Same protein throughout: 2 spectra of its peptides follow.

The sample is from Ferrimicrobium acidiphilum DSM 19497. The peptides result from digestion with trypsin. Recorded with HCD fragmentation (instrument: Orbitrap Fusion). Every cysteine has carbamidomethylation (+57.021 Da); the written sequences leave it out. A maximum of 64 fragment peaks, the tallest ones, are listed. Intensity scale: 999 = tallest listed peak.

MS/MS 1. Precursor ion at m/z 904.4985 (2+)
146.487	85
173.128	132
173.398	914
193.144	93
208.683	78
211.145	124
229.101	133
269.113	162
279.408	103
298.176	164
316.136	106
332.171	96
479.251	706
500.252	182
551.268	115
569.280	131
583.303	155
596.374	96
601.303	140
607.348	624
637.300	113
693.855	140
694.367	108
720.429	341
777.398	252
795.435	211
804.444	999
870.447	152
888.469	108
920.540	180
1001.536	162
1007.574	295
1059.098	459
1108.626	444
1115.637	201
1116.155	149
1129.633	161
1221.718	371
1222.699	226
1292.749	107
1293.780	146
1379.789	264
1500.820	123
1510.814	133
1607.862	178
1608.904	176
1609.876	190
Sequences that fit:
* SLPMSALTSSILKPLSY - confident
Assignments: 173.128 a(2), 211.145 int. LP, 229.101 int. PM, 269.113 y(2), 298.176 b(3), 316.136 int. PMS, 479.251 y(4), 500.252 int. PMSAL, 569.280 b(6)-H2O, 601.303 int. PMSALT, 607.348 y(5), 720.429 y(6), 795.435 y(15)-H2O²⁺, 804.444 y(15)²⁺, 870.447 b(9)-H2O, 920.540 y(8), 1007.574 y(9), 1108.626 y(10), 1221.718 y(11), 1292.749 y(12), 1379.789 y(13), 1510.814 y(14), 1607.862 y(15), 1608.904 b(16)-H2O, 1609.876 b(16)-NH3

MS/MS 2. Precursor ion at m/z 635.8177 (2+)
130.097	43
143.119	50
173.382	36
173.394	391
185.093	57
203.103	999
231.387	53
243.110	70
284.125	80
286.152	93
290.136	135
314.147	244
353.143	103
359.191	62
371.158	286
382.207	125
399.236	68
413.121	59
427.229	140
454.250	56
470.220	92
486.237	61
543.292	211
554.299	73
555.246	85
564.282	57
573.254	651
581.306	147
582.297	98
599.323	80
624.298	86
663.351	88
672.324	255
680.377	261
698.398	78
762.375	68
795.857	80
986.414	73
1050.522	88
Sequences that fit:
* GANAIATVPDASPS - confident
Assignments: 185.093 y(2)-H2O, 203.103 y(2), 243.110 b(3), 284.125 int. PDA, 286.152 a(4), 290.136 y(3), 314.147 b(4), 371.158 int. PDAS, 399.236 a(5), 427.229 b(5), 555.246 y(6)-H2O, 573.254 y(6), 581.306 b(7)-H2O, 582.297 b(7)-NH3, 599.323 b(7), 672.324 y(7), 680.377 b(8)-H2O, 1050.522 b(12)-H2O

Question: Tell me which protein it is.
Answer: Periplasmic binding protein domain-containing protein (FEAC_28220, A0A0D8FQN3).

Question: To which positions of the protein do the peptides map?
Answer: GANAIATVPDASPS (127-140), SLPMSALTSSILKPLSY (371-387).

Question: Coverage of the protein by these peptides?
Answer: Sequence coverage is 8% (31 of 398 residues).